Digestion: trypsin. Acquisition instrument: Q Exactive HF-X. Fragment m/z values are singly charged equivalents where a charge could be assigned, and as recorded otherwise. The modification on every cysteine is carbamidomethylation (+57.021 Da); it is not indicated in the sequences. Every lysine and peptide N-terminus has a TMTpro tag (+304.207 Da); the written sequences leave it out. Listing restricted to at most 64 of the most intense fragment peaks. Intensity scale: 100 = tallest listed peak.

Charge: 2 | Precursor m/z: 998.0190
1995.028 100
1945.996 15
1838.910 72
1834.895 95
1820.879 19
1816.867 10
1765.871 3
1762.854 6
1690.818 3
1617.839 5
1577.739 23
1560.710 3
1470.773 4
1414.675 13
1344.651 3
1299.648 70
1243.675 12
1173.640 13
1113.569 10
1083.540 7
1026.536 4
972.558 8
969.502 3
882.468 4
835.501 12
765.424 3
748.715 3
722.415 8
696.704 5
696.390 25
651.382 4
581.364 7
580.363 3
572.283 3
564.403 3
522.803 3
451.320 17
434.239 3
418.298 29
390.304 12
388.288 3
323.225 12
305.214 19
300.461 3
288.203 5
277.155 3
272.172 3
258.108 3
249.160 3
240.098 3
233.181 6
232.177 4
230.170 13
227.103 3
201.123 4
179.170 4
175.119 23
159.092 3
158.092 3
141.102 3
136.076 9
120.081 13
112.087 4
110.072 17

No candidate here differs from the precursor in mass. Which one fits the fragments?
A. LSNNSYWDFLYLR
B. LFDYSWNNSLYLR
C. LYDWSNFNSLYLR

C = LYDWSNFNSLYLR.

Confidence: confident
Peak assignments:
  112.087 immonium R-NH3
  120.081 immonium F
  136.076 immonium Y
  158.092 y1-NH3
  159.092 immonium W
  175.119 y1
  288.203 y2
  305.214 whole tag
  390.304 a1
  418.298 b1
  434.239 y3-NH3
  581.364 b2
  651.382 y5
  696.390 b3
  765.424 y6
  882.468 b4
  969.502 b5
  1026.536 y8
  1083.540 b6
  1113.569 y9
  1299.648 y10
  1344.651 b8
  1414.675 y11
  1560.710 y12-NH3
  1577.739 y12
  1690.818 b11-NH3
  1995.028 p